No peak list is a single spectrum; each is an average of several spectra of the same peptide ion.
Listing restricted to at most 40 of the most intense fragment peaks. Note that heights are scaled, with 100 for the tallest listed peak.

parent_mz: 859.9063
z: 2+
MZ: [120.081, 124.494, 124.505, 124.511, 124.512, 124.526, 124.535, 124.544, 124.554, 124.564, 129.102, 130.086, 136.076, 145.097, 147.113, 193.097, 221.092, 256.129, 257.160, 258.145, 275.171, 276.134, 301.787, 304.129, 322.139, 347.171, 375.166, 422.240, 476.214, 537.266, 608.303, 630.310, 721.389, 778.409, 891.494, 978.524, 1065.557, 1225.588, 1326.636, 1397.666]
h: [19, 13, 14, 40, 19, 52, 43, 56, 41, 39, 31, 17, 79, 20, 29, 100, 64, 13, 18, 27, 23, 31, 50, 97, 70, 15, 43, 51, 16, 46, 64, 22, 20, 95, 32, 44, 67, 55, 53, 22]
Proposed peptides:
#1 GYTATC[Carbamidomethyl]SSLGLADFQK (0.99)
Theoretical neutral mass: 1717.7981 Da | Explained intensity: 74% | Source protein: Histidinol dehydrogenase (hisD, P06988) | Species: Escherichia coli | Order not shown by the fragments: G1-Y2
Peak annotations: 147.113 y1, 275.171 y2, 422.240 y3, 537.266 y4, 608.303 y5, 721.389 y6, 778.409 y7, 891.494 y8, 978.524 y9, 1065.557 y10, 1225.588 y11, 1326.636 y12, 1397.666 y13, 221.092 b2, 322.139 b3, 129.102 y1-18, 130.086 y1-17, 257.160 y2-18, 258.145 y2-17, 304.129 b3-18, 375.166 b4-18, 476.214 b5-18, 193.097 a2, 276.134 int(FQ), 120.081 immonium F, 136.076 immonium Y

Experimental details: The sample under study is from Escherichia coli. How were the ions fragmented? By HCD.